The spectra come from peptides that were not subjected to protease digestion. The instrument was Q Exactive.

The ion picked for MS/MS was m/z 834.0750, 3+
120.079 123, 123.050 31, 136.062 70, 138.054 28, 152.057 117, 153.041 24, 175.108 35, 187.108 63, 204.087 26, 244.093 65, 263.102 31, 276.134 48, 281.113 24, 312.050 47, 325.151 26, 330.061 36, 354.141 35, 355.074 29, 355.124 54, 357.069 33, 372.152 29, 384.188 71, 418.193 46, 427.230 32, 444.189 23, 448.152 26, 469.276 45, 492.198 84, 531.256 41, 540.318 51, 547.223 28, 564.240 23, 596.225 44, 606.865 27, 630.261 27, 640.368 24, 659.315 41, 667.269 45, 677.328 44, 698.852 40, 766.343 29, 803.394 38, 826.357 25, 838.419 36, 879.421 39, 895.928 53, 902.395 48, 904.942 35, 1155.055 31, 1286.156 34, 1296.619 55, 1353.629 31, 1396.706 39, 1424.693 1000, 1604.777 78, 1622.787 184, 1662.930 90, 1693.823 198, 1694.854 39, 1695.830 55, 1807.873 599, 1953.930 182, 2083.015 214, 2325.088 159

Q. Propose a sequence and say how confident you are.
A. IDDHDAVLRFNGAPTANFQQDVG, confident, 99%

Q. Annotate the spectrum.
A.
1424.69,b13+
1807.87,b17+
2083.02,b19+
1693.82,b16+
1622.79,b15+
120.08,immonium F
1604.78,b15-H2O+
384.19,internal PTAN
244.09,internal QD
1296.62,b11+
895.93,b17-NH3++
276.13,internal FQ
418.19,y4+
667.27,b6+
677.33,b12++
596.23,b5+
659.32,internal PTANFQ
531.26,internal PTANF
879.42,b8+
803.39,b15-NH3++
838.42,b16-H2O++
175.11,y2+
1155.06,b21-NH3++
1353.63,b12+
766.34,b7+
372.15,internal QQD

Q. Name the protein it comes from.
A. Beta-galactoside alpha-2,6-sialyltransferase 1 (ST6GAL1, P15907), residues 202 to 224.

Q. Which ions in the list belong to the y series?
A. y2 and y4.